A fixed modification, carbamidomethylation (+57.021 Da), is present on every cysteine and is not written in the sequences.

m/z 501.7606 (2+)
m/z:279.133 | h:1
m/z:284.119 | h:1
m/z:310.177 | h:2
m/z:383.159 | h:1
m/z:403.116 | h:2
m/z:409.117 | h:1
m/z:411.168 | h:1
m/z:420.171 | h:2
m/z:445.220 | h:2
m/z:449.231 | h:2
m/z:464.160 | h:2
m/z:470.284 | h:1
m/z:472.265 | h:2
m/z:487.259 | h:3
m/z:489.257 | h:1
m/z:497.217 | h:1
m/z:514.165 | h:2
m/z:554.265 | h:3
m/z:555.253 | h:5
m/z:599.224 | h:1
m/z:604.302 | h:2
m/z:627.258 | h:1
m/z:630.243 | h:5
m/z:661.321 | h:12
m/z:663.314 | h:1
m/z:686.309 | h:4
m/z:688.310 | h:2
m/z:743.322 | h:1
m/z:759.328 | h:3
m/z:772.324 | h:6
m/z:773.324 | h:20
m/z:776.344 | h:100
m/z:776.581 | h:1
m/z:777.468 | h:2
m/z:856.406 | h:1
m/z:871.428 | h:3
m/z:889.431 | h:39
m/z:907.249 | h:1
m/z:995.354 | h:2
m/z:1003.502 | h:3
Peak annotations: 604.302 -> y5, 661.321 -> y6, 776.344 -> y7, 889.431 -> y8, 445.220 -> y8^2+, 856.406 -> b8, 759.328 -> y7-NH3, 871.428 -> y8-H2O
Proposed sequence: ILDGDDQVK
Certainty: 99%
Not ruled out: none found
Molecular formula: C42H71N11O17
Precursor neutral mass: 1001.507 Da

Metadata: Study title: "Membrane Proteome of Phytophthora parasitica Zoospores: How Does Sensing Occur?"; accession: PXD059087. The sample is from Phytophthora nicotianae. The protein sample was treated with trypsin for digestion. The experiment used timsTOF Pro as its mass spectrometer.